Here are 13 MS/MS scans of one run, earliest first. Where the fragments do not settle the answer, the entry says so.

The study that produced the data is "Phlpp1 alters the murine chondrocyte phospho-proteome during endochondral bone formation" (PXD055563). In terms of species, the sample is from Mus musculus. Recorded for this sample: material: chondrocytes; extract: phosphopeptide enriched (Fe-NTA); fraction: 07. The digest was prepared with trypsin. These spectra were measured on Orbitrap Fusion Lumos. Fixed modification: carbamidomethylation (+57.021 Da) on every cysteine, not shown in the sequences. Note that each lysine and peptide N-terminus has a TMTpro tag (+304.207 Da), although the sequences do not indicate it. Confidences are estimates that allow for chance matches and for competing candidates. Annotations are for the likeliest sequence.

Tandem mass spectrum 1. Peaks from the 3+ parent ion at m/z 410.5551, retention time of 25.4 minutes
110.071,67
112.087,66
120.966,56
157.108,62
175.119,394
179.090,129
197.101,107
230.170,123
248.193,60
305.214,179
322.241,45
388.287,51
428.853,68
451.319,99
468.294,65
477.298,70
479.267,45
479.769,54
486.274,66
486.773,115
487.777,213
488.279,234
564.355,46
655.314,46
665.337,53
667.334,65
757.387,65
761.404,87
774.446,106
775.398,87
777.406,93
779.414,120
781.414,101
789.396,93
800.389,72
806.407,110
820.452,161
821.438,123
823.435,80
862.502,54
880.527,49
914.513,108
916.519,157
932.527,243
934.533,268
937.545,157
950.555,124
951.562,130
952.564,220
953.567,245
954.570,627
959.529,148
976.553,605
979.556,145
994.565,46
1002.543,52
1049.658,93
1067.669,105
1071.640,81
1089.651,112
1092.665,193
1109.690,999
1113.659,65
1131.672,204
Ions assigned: no assignments
Sequence: no peptide assigned

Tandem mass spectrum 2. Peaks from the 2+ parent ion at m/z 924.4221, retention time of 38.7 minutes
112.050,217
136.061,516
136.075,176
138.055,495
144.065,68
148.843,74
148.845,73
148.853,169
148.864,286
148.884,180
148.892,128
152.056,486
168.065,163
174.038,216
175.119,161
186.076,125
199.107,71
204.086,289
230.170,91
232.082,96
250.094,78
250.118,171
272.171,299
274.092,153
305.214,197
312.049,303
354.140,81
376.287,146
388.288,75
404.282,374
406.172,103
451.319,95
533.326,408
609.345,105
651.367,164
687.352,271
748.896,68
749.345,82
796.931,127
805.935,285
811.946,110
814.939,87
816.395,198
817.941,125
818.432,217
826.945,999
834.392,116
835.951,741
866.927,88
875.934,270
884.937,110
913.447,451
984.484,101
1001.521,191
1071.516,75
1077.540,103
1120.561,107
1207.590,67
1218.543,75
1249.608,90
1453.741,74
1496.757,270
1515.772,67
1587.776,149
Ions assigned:
| m/z | ion |
|---|---|
| 175.12 | y1 |
| 272.17 | y2 |
| 749.35 | y6 |
| 404.28 | b1 |
| 533.33 | b2 |
| 651.37 | y6-H3PO4 |
| 1001.52 | b7-H3PO4 |
| 376.29 | a1 |
| 305.21 | tag ion |
Sequence: VEPSSQS[Phospho]PGRS[Phospho]PR (favoured) or VEPS[Phospho]SQSPGRS[Phospho]PR (outside chance) or VEPSS[Phospho]QSPGRS[Phospho]PR (outside chance)
Positional isomers that this scan does not fully resolve.

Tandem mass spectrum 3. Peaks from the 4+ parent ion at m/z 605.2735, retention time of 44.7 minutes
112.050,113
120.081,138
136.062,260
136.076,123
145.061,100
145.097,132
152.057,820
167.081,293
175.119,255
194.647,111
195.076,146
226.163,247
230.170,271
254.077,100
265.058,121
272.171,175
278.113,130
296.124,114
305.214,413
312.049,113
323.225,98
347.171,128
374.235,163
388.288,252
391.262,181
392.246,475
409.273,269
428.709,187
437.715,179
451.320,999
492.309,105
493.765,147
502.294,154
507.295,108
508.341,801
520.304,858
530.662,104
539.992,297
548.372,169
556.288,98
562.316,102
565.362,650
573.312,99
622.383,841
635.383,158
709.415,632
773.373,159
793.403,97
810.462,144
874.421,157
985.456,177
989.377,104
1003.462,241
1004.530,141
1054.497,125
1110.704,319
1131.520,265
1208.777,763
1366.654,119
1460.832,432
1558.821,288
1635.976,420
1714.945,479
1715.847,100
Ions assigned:
| m/z | ion |
|---|---|
| 451.32 | y1 |
| 226.16 | y1++ |
| 508.34 | y2 |
| 565.36 | y3 |
| 622.38 | y4 |
| 709.42 | y5 |
| 810.46 | y6 |
| 392.25 | b1 |
| 520.30 | b2 |
| 502.29 | b2-H2O |
| 492.31 | a2 |
| 305.21 | tag ion |
Sequence: SQS[Phospho]S[Phospho]DTEQPSPTSGGGK (outside chance) or SQSS[Phospho]DTEQPS[Phospho]PTSGGGK (outside chance) or SQS[Phospho]SDTEQPS[Phospho]PTSGGGK (outside chance) or SQSS[Phospho]DT[Phospho]EQPSPTSGGGK (outside chance)
Positional isomers that this scan does not fully resolve.

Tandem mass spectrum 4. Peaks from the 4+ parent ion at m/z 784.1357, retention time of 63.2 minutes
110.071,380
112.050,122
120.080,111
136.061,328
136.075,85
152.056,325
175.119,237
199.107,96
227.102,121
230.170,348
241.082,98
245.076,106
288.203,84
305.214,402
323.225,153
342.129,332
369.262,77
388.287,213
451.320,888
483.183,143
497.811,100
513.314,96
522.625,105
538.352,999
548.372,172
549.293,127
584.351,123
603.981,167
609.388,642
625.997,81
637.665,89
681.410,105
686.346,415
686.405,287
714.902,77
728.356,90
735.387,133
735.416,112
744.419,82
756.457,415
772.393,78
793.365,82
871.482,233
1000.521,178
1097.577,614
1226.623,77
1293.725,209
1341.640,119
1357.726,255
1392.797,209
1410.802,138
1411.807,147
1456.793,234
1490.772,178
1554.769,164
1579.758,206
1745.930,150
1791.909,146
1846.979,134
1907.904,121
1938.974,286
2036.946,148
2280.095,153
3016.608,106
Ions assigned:
| m/z | ion |
|---|---|
| 451.32 | y1 |
| 538.35 | y2 |
| 609.39 | y3 |
| 756.46 | y4 |
| 871.48 | y5 |
| 1000.52 | y6 |
| 1097.58 | y7 |
| 549.29 | y7++ |
| 1226.62 | y8 |
| 1341.64 | y9 |
| 1579.76 | y11 |
| 369.26 | b1++ |
| 728.36 | b7++ |
| 1554.77 | b8 |
| 1907.90 | b11 |
| 2036.95 | b12 |
| 793.37 | b15+++ |
| 497.81 | b4-H3PO4++ |
| 1357.73 | b7-H3PO4 |
| 1456.79 | b8-H3PO4 |
| 1490.77 | b8-CH4SO |
| 1938.97 | b12-H3PO4 |
| 2280.10 | b15-H3PO4 |
| 199.11 | int EP-CO |
| 227.10 | int EP |
| 245.08 | int DE |
| 342.13 | int DEP |
| 483.18 | int HTDE |
| 110.07 | imm(H) |
| 120.08 | imm(F) |
| 305.21 | tag ion |
Sequence: KTSS[Phospho]M[Oxidation]SEVHTDEPEDFASK (uncertain) or KTS[Phospho]SM[Oxidation]SEVHTDEPEDFASK (uncertain) or KT[Phospho]SSM[Oxidation]SEVHTDEPEDFASK (outside chance)
Positional isomers that this scan does not fully resolve.

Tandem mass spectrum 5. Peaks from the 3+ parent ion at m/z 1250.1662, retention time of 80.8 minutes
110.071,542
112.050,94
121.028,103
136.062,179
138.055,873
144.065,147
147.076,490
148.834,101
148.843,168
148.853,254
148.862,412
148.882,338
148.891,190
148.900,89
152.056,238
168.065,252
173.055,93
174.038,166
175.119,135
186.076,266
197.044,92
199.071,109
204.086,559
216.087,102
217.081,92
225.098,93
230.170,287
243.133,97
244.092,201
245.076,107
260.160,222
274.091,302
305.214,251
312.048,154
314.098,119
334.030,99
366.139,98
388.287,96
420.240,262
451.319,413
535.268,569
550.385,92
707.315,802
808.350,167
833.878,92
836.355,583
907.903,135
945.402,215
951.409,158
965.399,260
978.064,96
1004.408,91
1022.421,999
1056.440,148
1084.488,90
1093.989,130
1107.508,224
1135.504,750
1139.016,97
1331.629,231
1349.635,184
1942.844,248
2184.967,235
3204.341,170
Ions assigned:
| m/z | ion |
|---|---|
| 147.08 | y1 |
| 260.16 | y2 |
| 420.24 | b1 |
| 535.27 | b2 |
| 707.32 | b4 |
| 836.36 | b5 |
| 965.40 | b6 |
| 1022.42 | b7 |
| 1135.50 | b8 |
| 1349.64 | b10 |
| 243.13 | y2-NH3 |
| 1004.41 | b7-H2O |
| 1331.63 | b10-H2O |
| 1942.84 | b15-H3PO4 |
| 2184.97 | b17-H3PO4 |
| 1107.51 | a8 |
| 173.06 | int DG |
| 199.07 | int DT-H2O |
| 217.08 | int DT |
| 244.09 | int QD |
| 245.08 | int DE |
| 110.07 | imm(H) |
| 305.21 | tag ion |
Sequence: DDGDEEGLLTHS[Phospho]EEELEHS[Phospho]QDTDAEDGALQ (uncertain) or DDGDEEGLLTHS[Phospho]EEELEHSQDT[Phospho]DAEDGALQ (outside chance)
Positional isomers that this scan does not fully resolve.

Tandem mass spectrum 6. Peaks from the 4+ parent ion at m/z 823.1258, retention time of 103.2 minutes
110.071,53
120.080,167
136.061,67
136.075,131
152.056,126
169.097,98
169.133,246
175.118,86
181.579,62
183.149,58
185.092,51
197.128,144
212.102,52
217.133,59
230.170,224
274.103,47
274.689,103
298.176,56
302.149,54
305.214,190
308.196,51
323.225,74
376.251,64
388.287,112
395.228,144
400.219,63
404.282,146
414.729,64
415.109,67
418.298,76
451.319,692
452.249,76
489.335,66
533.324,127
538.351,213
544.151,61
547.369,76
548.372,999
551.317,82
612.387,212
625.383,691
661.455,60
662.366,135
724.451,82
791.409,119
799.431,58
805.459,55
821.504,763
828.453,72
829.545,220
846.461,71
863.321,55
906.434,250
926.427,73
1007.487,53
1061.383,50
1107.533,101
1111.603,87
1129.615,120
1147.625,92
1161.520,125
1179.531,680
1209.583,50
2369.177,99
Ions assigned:
| m/z | ion |
|---|---|
| 451.32 | y1 |
| 538.35 | y2 |
| 625.38 | y3 |
| 724.45 | y4 |
| 821.50 | y5 |
| 404.28 | b1 |
| 533.32 | b2 |
| 662.37 | b3 |
| 791.41 | b4 |
| 906.43 | b5 |
| 1007.49 | b6 |
| 1179.53 | b8 |
| 1161.52 | b8-H2O |
| 169.13 | int PV-CO |
| 197.13 | int PV |
| 274.10 | int DTG |
| 298.18 | int SLP |
| 302.15 | int PFG |
| 120.08 | imm(F) |
| 305.21 | tag ion |
Sequence: VEEEDTGDPFGFDS[Phospho]DDESLPVSSK (uncertain) or VEEEDTGDPFGFDSDDES[Phospho]LPVSSK (uncertain)
Positional isomers that this scan does not fully resolve.

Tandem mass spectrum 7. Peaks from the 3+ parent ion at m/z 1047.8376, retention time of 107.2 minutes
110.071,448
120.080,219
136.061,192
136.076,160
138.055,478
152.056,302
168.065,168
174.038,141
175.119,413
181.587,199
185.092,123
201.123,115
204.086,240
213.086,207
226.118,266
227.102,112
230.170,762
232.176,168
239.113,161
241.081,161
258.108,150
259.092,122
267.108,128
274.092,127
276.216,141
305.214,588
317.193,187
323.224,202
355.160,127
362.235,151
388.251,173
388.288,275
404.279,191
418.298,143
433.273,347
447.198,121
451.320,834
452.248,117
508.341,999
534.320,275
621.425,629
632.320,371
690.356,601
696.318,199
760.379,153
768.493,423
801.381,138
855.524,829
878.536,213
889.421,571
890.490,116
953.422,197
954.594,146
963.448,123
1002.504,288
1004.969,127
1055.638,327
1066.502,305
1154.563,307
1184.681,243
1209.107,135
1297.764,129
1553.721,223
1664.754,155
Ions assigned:
| m/z | ion |
|---|---|
| 451.32 | y1 |
| 508.34 | y2 |
| 621.43 | y3 |
| 768.49 | y4 |
| 855.52 | y5 |
| 954.59 | y6 |
| 1055.64 | y7 |
| 1184.68 | y8 |
| 1297.76 | y9 |
| 452.25 | b1 |
| 696.32 | b3 |
| 953.42 | b5 |
| 1066.50 | b6 |
| 632.32 | b3-CH4SO |
| 760.38 | b4-CH4SO |
| 889.42 | b5-CH4SO |
| 1002.50 | b6-CH4SO |
| 110.07 | imm(H) |
| 120.08 | imm(F) |
| 305.21 | tag ion |
Sequence: M[Oxidation]EDQELM[Oxidation]S[Phospho]PEHTLETVSFLGK (probable) or M[Oxidation]EDQELM[Oxidation]SPEHT[Phospho]LETVSFLGK (outside chance)
Positional isomers that this scan does not fully resolve.

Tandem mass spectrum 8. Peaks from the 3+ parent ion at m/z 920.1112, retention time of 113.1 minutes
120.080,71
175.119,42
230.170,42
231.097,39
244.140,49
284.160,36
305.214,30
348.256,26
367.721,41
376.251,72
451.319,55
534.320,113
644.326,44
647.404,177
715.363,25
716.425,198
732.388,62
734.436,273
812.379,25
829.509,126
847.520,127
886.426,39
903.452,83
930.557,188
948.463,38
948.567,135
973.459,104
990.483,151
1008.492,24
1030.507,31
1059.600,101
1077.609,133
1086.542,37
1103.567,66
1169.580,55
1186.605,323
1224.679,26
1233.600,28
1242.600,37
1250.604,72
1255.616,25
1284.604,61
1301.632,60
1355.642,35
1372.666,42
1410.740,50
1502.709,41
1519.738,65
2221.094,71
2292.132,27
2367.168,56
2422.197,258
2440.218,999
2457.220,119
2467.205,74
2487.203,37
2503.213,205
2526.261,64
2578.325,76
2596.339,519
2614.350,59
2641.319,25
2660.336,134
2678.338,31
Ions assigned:
| m/z | ion |
|---|---|
| 175.12 | y1 |
| 376.25 | b1 |
| 534.32 | b3 |
| 647.40 | b4 |
| 734.44 | b5 |
| 847.52 | b6 |
| 948.57 | b7 |
| 1077.61 | b8 |
| 1224.68 | b9 |
| 1410.74 | b11 |
| 244.14 | y2-H3PO4 |
| 732.39 | y7-H3PO4 |
| 903.45 | y9-H3PO4 |
| 990.48 | y10-H3PO4 |
| 1103.57 | y11-H3PO4 |
| 1250.60 | y12-H3PO4 |
| 716.43 | b5-H2O |
| 829.51 | b6-H2O |
| 930.56 | b7-H2O |
| 1059.60 | b8-H2O |
| 348.26 | a1 |
| 120.08 | imm(F) |
| 305.21 | tag ion |
Sequence: AGTLSITEFADM[Oxidation]LSGNAGGFRS[Phospho]R (secure)

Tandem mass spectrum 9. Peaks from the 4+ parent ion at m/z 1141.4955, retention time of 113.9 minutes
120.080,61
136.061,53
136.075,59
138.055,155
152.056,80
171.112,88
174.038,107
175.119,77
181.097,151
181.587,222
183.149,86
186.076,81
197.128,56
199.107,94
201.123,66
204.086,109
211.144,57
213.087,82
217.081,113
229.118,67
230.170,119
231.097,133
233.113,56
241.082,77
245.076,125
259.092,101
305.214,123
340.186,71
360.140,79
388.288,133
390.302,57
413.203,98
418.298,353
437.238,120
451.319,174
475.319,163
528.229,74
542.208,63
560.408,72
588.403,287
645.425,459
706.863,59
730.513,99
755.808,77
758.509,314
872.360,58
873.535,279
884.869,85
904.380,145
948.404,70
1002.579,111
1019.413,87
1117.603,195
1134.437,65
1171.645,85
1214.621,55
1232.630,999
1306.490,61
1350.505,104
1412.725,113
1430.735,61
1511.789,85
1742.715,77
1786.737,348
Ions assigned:
| m/z | ion |
|---|---|
| 233.11 | y2 |
| 418.30 | b1 |
| 475.32 | b2 |
| 588.40 | b3 |
| 645.43 | b4 |
| 758.51 | b5 |
| 873.54 | b6 |
| 1002.58 | b7 |
| 1117.60 | b8 |
| 1232.63 | b9 |
| 1430.74 | b11 |
| 948.40 | y8-H3PO4 |
| 1350.51 | y12-H3PO4 |
| 1786.74 | y16-H3PO4 |
| 1214.62 | b9-H2O |
| 1412.73 | b11-H2O |
| 1511.79 | b12-H2O |
| 390.30 | a1 |
| 560.41 | a3 |
| 730.51 | a5 |
| 171.11 | int GL |
| 181.10 | int PT-H2O |
| 183.15 | int PL-CO |
| 199.11 | int PT |
| 201.12 | int TV |
| 211.14 | int PL |
| 213.09 | int DP |
| 217.08 | int DT |
| 229.12 | int ID |
| 231.10 | int TE |
| 241.08 | int EE-H2O |
| 245.08 | int DE |
| 259.09 | int EE |
| 340.19 | int PLE |
| 360.14 | int TEE |
| 413.20 | int DPTV |
| 437.24 | int PPLE |
| 528.23 | int PTVDD |
| 305.21 | tag ion |
Sequence: LGLGIDEDDPTVDDTSAAVTEEMPPLEGDDDTS[Phospho]RMEEVD (uncertain) or LGLGIDEDDPTVDDTSAAVTEEMPPLEGDDDT[Phospho]SRMEEVD (outside chance)
Positional isomers that this scan does not fully resolve.

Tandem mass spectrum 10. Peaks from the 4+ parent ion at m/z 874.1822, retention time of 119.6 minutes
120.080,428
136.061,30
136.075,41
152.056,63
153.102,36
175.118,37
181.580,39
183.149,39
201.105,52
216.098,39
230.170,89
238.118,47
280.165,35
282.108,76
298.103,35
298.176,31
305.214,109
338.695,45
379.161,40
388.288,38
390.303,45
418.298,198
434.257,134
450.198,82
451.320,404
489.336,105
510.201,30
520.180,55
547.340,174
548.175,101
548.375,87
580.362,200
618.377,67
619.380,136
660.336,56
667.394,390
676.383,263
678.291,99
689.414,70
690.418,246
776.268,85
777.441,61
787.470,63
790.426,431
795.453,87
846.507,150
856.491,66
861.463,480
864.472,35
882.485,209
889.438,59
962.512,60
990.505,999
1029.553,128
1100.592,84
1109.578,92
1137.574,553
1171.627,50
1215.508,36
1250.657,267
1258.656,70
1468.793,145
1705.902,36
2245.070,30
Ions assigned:
| m/z | ion |
|---|---|
| 451.32 | y1 |
| 580.36 | y2 |
| 667.39 | y3 |
| 795.45 | y4 |
| 882.49 | y5 |
| 1029.55 | y6 |
| 1100.59 | y7 |
| 1171.63 | y8 |
| 1258.66 | y9 |
| 1468.79 | y11 |
| 434.26 | b1 |
| 547.34 | b2 |
| 676.38 | b3 |
| 790.43 | b4 |
| 861.46 | b5 |
| 990.51 | b6 |
| 1137.57 | b7 |
| 1250.66 | b8 |
| 777.44 | y4-H2O |
| 864.47 | y5-H2O |
| 1705.90 | y14-H3PO4 |
| 962.51 | a6 |
| 1109.58 | a7 |
| 216.10 | int SQ |
| 280.17 | int PLS-H2O |
| 298.18 | int PLS |
| 450.20 | int FSQS |
| 548.18 | int PDS[Phospho]PA |
| 120.08 | imm(F) |
| 305.21 | tag ion |
Sequence: ELENAEFIPMPDS[Phospho]PAPLSAAFSQSEK (secure)

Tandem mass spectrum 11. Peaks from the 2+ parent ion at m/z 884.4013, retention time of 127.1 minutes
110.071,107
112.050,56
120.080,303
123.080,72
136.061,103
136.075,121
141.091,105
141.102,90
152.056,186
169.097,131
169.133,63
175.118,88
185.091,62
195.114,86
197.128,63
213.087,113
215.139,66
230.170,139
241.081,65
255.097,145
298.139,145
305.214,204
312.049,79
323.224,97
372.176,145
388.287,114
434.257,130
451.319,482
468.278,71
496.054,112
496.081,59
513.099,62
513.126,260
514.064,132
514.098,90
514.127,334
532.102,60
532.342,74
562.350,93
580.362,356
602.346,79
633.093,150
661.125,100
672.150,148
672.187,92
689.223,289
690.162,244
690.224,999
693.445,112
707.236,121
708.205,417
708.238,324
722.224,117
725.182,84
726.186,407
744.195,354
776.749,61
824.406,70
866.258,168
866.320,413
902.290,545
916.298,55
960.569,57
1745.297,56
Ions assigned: no assignments
Sequence: no confident match

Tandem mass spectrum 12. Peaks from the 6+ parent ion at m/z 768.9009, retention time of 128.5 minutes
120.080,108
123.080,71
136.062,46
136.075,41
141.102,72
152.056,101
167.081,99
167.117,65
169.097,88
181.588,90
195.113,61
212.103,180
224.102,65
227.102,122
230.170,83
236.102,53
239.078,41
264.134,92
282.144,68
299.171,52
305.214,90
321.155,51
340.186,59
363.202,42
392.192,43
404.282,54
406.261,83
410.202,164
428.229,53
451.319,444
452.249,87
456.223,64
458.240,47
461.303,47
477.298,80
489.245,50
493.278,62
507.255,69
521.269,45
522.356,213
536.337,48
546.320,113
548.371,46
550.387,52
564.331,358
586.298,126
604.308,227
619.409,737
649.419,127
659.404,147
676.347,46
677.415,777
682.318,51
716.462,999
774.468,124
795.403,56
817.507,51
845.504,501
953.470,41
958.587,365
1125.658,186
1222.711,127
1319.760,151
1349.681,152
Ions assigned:
| m/z | ion |
|---|---|
| 451.32 | y1 |
| 522.36 | y2 |
| 619.41 | y3 |
| 716.46 | y4 |
| 1125.66 | y8 |
| 1222.71 | y9 |
| 1319.76 | y10 |
| 406.26 | b1 |
| 477.30 | b2 |
| 564.33 | b3 |
| 677.42 | b4 |
| 774.47 | b5 |
| 845.50 | b6 |
| 958.59 | b7 |
| 546.32 | b3-H2O |
| 659.40 | b4-H2O |
| 536.34 | a3 |
| 649.42 | a4 |
| 817.51 | a6 |
| 141.10 | int PA-CO |
| 167.12 | int PP-CO |
| 169.10 | int PA |
| 195.11 | int PP |
| 212.10 | int PN |
| 227.10 | int PE |
| 264.13 | int PPS-H2O |
| 282.14 | int PPS |
| 340.19 | int PEL |
| 410.20 | int PPSQ |
| 452.25 | int PPSVA |
| 456.22 | int PNPF |
| 493.28 | int PAIPN |
| 507.26 | int PPPSQ |
| 604.31 | int PPPPSQ |
| 682.32 | int PNPFPE |
| 120.08 | imm(F) |
| 305.21 | tag ion |
Sequence: TASLPAIPNPFPELTGAAPGS[Phospho]PPSVAPSS[Phospho]LPPPPSQPPAK (outside chance) or TASLPAIPNPFPELTGAAPGS[Phospho]PPS[Phospho]VAPSSLPPPPSQPPAK (outside chance) or TASLPAIPNPFPELTGAAPGS[Phospho]PPSVAPS[Phospho]SLPPPPSQPPAK (outside chance) or TASLPAIPNPFPELT[Phospho]GAAPGS[Phospho]PPSVAPSSLPPPPSQPPAK (outside chance)
Positional isomers that this scan does not fully resolve.

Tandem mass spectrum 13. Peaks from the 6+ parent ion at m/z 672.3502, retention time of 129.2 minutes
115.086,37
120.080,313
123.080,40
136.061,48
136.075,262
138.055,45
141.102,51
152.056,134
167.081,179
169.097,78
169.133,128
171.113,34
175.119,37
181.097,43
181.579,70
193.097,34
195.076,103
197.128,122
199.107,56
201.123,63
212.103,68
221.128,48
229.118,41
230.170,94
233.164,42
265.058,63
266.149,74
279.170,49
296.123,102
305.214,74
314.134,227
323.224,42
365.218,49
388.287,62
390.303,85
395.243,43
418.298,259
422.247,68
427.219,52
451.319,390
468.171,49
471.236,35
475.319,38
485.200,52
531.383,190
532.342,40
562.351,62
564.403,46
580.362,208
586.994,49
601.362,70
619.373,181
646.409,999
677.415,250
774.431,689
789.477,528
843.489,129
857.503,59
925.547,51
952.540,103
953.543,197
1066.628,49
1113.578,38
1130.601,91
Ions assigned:
| m/z | ion |
|---|---|
| 451.32 | y1 |
| 580.36 | y2 |
| 677.42 | y3 |
| 471.24 | y5++ |
| 418.30 | b1 |
| 531.38 | b2 |
| 646.41 | b3 |
| 857.50 | b5 |
| 1130.60 | b8 |
| 562.35 | y2-H2O |
| 843.49 | y5-H3PO4 |
| 422.25 | y5-H3PO4++ |
| 1113.58 | b8-NH3 |
| 390.30 | a1 |
| 266.15 | int PAP |
| 296.12 | int PTD-H2O |
| 314.13 | int PTD |
| 365.22 | int PAPV |
| 427.22 | int PTDL |
| 485.20 | int PNSGE |
| 120.08 | imm(F) |
| 305.21 | tag ion |
Sequence: ILDPNSGEPAPVLSSPTPTDLSTFLSFPS[Phospho]PEK (probable)